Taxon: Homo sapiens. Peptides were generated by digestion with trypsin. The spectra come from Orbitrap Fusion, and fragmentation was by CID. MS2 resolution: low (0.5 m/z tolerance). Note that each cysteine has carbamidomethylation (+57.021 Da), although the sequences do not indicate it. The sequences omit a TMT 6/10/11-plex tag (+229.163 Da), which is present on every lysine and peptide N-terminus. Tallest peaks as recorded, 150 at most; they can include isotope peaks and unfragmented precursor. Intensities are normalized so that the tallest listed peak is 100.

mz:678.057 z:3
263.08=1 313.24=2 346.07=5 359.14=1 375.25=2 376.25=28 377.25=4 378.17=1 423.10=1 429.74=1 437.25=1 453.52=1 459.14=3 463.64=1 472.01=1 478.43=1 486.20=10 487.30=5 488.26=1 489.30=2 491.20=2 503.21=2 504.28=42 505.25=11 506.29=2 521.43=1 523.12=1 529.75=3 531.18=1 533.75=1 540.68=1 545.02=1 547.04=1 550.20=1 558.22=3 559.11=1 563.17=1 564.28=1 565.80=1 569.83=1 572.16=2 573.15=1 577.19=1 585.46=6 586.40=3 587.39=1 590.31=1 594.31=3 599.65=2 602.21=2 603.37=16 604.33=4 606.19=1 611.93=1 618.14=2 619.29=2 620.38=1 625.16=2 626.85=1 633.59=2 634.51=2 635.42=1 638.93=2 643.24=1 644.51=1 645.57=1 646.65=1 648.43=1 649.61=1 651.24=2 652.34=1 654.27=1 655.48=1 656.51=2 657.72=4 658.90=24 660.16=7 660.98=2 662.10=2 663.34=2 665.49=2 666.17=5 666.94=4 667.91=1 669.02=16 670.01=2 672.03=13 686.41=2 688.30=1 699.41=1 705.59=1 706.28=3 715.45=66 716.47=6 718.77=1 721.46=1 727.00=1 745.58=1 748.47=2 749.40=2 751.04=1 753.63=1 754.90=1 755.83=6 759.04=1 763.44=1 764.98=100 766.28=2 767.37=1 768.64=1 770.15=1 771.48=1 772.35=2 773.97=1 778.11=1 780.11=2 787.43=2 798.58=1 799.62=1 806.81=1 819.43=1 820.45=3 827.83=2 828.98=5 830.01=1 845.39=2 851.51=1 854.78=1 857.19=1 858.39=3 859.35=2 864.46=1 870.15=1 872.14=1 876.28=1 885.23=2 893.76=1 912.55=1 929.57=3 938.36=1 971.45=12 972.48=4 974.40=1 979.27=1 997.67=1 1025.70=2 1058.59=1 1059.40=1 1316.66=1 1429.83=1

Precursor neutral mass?
Computed: 2031.149 Da. Method: (m/z − 1.00728) × 3.

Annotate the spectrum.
{"376.25": "y1 +K", "504.28": "y2 +Q", "603.37": "y3 +V", "858.39": "b6", "971.45": "b7 +I", "529.75": "b8^2+ +S", "594.31": "b9^2+ +E", "658.90": "b10^2+ +E", "715.45": "b11^2+ +L", "764.98": "b12^2+ +V", "828.98": "b13^2+ +Q", "486.20": "b7^2+ or y2-18", "672.03": "precursor-18^3+", "377.25": "y1 iso1", "505.25": "y2 iso1", "604.33": "y3 iso1", "859.35": "b6 iso1", "972.48": "b7 iso1"}

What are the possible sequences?
LESEVAISEELVQK
Confidence in the match: almost certain, 99%